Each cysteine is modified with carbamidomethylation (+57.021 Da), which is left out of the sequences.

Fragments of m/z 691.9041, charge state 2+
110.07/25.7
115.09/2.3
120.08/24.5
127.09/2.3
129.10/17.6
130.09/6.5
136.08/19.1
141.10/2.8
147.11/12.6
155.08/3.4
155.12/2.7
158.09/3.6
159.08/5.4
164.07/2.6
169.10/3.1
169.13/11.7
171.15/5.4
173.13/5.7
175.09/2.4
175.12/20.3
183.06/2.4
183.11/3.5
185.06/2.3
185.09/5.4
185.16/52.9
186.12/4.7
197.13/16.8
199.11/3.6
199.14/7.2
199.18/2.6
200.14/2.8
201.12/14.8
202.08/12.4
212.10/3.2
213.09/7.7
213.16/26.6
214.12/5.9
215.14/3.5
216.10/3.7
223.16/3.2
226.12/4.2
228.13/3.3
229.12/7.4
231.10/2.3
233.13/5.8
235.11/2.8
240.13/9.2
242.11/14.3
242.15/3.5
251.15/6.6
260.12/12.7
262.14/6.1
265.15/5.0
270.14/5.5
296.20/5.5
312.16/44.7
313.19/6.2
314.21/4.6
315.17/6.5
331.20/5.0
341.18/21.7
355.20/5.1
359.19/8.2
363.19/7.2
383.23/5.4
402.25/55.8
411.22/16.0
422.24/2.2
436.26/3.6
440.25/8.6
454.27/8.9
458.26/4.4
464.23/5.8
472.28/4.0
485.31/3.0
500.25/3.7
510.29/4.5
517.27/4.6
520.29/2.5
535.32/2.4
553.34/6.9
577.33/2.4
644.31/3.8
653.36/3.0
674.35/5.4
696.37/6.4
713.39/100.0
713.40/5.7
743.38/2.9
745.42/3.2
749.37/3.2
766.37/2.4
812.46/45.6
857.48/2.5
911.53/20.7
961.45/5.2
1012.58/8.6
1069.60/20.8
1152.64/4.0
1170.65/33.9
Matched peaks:
175.12 → y1
402.25 → y4
517.27 → y5
713.39 → y7
812.46 → y8
911.53 → y9
1012.58 → y10
1069.60 → y11
1170.65 → y12
213.16 → b2
314.21 → b3
472.28 → b5
158.09 → y1-NH3
696.37 → y7-NH3
1152.64 → y12-H2O
296.20 → b3-H2O
454.27 → b5-H2O
553.34 → b6-H2O
185.16 → a2
159.08 → int. TG
169.13 → int. VP-CO
171.15 → int. VV-CO
173.13 → int. VT-CO
183.11 → int. VT-H2O
197.13 → int. VP
199.14 → int. VV
201.12 → int. VT
228.13 → int. GGL
242.11 → int. TGT-H2O
260.12 → int. TGT
312.16 → int. PVD
359.19 → int. VTGT
411.22 → int. VPVD
Proposed peptide: LVTGTVVPVDGGLR
Probability correct: 99%
Close rivals: none close
Modified residues: none
Monoisotopic mass: 1381.7929 Da
Mass error: +0.5 ppm
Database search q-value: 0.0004
Precursor neutral mass: 1381.794 Da

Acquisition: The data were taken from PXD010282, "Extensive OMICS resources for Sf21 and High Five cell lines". Species listed for the study: Spodoptera frugiperda and Trichoplusia ni. Digestion protease: trypsin. Where isotope peaks gave a fragment's charge, it was converted to its singly charged m/z.